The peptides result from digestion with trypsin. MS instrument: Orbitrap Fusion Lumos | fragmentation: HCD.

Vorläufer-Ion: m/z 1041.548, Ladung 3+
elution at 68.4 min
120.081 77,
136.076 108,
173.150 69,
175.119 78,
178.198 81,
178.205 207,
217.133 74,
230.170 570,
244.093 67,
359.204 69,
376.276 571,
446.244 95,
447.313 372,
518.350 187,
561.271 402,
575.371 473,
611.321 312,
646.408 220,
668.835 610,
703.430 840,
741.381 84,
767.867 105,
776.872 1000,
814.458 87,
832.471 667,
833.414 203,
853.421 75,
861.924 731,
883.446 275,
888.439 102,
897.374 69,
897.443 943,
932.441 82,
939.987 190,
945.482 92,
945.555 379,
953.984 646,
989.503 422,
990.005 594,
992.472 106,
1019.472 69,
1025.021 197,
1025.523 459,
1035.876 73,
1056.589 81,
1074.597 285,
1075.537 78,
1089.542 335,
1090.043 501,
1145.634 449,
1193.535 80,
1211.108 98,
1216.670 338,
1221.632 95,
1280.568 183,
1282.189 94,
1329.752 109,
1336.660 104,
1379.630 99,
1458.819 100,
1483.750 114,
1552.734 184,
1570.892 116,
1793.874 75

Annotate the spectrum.
* 376.276 = y1 +K[+229.1629]
* 447.313 = y2 +A
* 518.350 = y3 +A
* 575.371 = y4 +G
* 646.408 = y5 +A
* 703.430 = y6 +G
* 832.471 = y7 +E
* 945.555 = y8 +I
* 1074.597 = y9 +E
* 1145.634 = y10 +A
* 1216.670 = y11 +A
* 1329.752 = y12 +L
* 1570.892 = y15 +LGA
* 446.244 = b2 +[+229.1629]-SE
* 561.271 = b3 +D
* 1221.632 = b7
* 611.321 = b7(2+)
* 1336.660 = b8 +D
* 668.835 = b8(2+)
* 1552.734 = b10 +TD
* 776.872 = b10(2+)
* 833.414 = b11(2+) +L
* 861.924 = b12(2+) +G
* 1793.874 = b13 +A
* 897.443 = b13(2+)
* 953.984 = b14(2+) +L
* 989.503 = b15(2+) +A
* 1025.021 = b16(2+) +A
* 1089.542 = b17(2+) +E
* 814.458 = y7-18
* 1056.589 = y9-18
* 767.867 = b10-18(2+)
* 888.439 = b13-18(2+)
* 1035.876 = precursor-17(3+)
* 230.170 = whole tag
* 990.005 = b15(2+)+i
* 1025.523 = b16(2+)+i
* 1090.043 = b17(2+)+i

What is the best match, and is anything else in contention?
[+229.1629]-SEDSTK[+229.1629]DDTDLGALAAEIEGAGAAK[+229.1629]
Assignment confidence: 99%

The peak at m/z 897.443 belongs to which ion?
You are looking at b13(2+) at m/z 897.443, which corresponds to the first 13 residues (SEDSTKDDTDLGA), charge 2+.

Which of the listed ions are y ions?
y1, y2, y3, y4, y5, y6, y7, y8, y9, y10, y11, y12 and y15.

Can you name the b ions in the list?
b2, b3, b7, b8, b10, b11, b12, b13, b14, b15, b16 and b17.